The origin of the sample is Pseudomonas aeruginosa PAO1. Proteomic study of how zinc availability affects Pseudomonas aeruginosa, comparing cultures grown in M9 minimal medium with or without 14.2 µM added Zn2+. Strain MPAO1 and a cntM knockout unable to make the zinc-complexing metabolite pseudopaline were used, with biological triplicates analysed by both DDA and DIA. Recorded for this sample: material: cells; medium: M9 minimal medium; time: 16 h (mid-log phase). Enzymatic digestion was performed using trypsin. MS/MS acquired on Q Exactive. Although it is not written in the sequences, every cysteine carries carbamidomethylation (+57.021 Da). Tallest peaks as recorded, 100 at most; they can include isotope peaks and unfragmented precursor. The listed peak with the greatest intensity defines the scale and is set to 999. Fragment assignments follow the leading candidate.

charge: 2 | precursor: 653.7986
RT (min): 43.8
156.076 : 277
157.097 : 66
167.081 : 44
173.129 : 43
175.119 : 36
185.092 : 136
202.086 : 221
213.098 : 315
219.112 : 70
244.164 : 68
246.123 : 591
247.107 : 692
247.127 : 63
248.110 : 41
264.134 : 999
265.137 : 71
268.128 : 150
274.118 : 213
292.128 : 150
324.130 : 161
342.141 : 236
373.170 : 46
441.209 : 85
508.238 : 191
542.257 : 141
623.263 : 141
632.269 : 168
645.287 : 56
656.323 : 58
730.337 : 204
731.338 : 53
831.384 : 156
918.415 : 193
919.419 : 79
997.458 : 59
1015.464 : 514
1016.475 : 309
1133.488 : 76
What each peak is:
156.08: y1 +H
213.10: y2 +G
342.14: y3 +E
441.21: y4 +V
542.26: y5 +T
730.34: y7 +ST
831.38: y8 +T
918.42: y9 +S
1015.46: y10 +P
508.24: y10++
292.13: b2 +QY
324.13: y3-H2O
997.46: y10-H2O
274.12: b2-H2O
264.13: a2
645.29: precursor-NH3++
157.10: int PS-CO
167.08: int PS-H2O
185.09: int PS
373.17: int PSTS
265.14: a2 13C
731.34: y7 13C
919.42: y9 13C
1016.48: y10 13C
Ranked matches:
  QYPSTSTTVEGH - very strong
Formula: C55H83N15O22
Calculated monoisotopic mass: 1305.5837 Da
Error: -0.8 ppm
Backbone bonds with an ion: 9 of 11
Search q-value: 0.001
Termini: one end was not made by the enzyme
Order taken from the database: Q1-Y2, S6-T7